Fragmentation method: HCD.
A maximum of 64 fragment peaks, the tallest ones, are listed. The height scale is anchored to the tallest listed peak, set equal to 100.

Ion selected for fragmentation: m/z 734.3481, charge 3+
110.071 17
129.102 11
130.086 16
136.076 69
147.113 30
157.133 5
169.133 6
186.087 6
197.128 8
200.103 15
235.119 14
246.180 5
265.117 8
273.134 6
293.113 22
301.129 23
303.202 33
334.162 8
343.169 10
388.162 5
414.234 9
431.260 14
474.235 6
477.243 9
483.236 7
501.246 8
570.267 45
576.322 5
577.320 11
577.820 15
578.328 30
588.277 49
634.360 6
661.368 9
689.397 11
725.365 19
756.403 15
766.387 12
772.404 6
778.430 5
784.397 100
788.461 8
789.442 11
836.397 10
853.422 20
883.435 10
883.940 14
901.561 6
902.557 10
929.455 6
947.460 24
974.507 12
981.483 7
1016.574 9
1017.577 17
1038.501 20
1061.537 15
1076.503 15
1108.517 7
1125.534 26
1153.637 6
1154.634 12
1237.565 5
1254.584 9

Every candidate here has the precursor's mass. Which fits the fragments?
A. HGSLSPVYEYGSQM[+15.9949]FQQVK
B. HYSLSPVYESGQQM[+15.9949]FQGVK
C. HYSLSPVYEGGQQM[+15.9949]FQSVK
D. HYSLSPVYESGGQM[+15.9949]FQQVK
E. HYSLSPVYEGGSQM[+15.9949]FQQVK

B - HYSLSPVYESGQQM[+15.9949]FQGVK.

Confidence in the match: firm
Interpreted peaks: {"147.113": "y1", "246.180": "y2", "303.202": "y3", "431.260": "y4", "578.328": "y5", "725.365": "y6", "853.422": "y7", "981.483": "y8", "1038.501": "y9", "1125.534": "y10", "1254.584": "y11", "301.129": "b2", "388.162": "b3", "501.246": "b4", "588.277": "b5", "343.169": "b6++", "784.397": "b7", "947.460": "b8", "474.235": "b8++", "1076.503": "b9", "129.102": "y1-H2O", "130.086": "y1-NH3", "414.234": "y4-NH3", "661.368": "y6-CH4SO", "836.397": "y7-NH3", "974.507": "y9-CH4SO", "1061.537": "y10-CH4SO", "1108.517": "y10-NH3", "483.236": "b4-H2O", "570.267": "b5-H2O", "334.162": "b6-H2O++", "766.387": "b7-H2O", "929.455": "b8-H2O", "273.134": "a2", "756.403": "a7", "169.133": "internal PV-CO", "186.087": "internal GQ", "197.128": "internal PV", "265.117": "internal YE-CO", "293.113": "internal YE", "110.071": "Imm-H", "136.076": "Imm-Y"}